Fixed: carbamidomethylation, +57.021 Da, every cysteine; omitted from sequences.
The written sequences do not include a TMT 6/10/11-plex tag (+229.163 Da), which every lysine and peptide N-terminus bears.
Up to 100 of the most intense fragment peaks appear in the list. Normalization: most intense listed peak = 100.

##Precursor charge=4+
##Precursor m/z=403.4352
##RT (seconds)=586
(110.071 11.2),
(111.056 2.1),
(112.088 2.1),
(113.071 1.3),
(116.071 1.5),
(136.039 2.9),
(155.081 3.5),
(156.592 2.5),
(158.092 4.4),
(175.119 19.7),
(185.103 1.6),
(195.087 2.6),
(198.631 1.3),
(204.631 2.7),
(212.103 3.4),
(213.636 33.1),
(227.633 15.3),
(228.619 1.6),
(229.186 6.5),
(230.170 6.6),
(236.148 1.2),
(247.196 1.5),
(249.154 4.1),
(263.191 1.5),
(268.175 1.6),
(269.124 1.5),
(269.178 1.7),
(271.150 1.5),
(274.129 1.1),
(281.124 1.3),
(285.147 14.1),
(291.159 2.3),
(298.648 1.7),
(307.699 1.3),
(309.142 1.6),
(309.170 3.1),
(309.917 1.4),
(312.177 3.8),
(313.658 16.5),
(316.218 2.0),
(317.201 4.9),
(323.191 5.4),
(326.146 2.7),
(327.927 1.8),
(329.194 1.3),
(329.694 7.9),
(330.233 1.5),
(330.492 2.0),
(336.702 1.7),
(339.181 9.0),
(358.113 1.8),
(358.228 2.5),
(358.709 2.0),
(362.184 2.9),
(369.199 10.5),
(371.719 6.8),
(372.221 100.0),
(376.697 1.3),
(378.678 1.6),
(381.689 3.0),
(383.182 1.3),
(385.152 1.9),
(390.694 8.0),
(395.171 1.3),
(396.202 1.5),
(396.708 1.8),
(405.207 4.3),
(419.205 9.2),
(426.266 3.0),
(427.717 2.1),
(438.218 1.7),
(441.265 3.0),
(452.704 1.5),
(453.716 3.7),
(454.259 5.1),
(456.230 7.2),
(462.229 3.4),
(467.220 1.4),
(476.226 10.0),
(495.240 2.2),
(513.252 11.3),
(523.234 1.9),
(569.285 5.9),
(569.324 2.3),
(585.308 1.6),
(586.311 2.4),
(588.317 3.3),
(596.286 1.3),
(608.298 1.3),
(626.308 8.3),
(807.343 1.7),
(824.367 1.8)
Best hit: SHDGPGGNM[Oxidation]GSGHR
Probability correct: 0.99
PTMs: oxidation on M9
Precursor mass error: -6.3 ppm
Matched intensity: 43%
Backbone bonds with an ion: 13 of 13
Source protein: Serine/threonine-protein phosphatase 1 regulatory subunit 10 (Ppp1r10, Q80W00)
Position in protein: 767-780
Species: Mus musculus
Peak labels: 175.12 [y1]; 313.66 [b4^2+]; 227.63 [b2^2+]; 285.15 [b3^2+]; 513.25 [y5]; 110.07 [H immonium]; 369.20 [y3]; 476.23 [b8^2+]; 419.21 [b7^2+]; 626.31 [b4]; 390.69 [b6^2+]; 456.23 [y4]; 230.17 [cleaved tag]; 569.29 [b3]; 454.26 [b2]; 317.20 [b1]; 158.09 [y1-NH3]; 312.18 [y2]; 212.10 [int. GPG]; 426.27 [a2]; 381.69 [b6-H2O^2+]; 362.18 [b5^2+]; 326.15 [int. PGGN]; 156.59 [y2^2+]; 495.24 [y5-H2O]; 112.09 [R-NH3 immonium]; 438.22 [y4-H2O]; 228.62 [y4^2+]; 185.10 [y3^2+]; 269.12 [int. GPGG]; 467.22 [b8-H2O^2+]; 608.30 [b4-H2O]; 596.29 [y6-CH4SO]

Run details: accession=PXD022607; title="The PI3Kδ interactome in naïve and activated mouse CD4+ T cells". Taxon: Mus musculus. Affinity purification of biotin-tagged PI3K p110δ from primary mouse CD4+ T cells, compared with control purifications from BirA-only mice, identifies the p110δ interactome. Purifications from unstimulated and TCR-stimulated cells were compared, and the interactome of naïve CD4+ T cells was compared with that of IL-2-expanded T cell blasts. Three independent experiments were TMT10plex-labelled and pooled. Sample details: material: CD4+ T cell blasts; extract: streptavidin affinity purification; mixed: p110δ-AviTag vs control pull-down, unstimulated vs TCR-stimulated. The protease here was trypsin. Instrument: Q Exactive Plus, HCD.